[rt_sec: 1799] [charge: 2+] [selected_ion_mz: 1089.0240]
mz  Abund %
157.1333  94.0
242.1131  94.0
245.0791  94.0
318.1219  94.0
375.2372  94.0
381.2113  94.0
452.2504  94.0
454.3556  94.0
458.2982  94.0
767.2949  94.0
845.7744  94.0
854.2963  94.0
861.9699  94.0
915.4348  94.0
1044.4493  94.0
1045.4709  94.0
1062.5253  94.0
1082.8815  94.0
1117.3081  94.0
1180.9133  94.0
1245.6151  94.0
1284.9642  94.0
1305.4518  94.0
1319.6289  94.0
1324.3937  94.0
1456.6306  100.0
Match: LFAAQSAENISSYVDEAYAK
ID confidence: low, 60%
Other candidates: anything else - low, 40%
Precursor neutral mass: 2176.033 Da
Peak identities: 381.2113 (y_3+) | 452.2504 (y_4+) | 1045.4709 (y_9+) | 1245.6151 (y_11+) | 915.4348 (b_9-NH3+)

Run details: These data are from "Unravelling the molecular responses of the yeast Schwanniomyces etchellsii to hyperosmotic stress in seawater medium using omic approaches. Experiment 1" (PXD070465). Protease used: trypsin. Instrument = TripleTOF 6600+.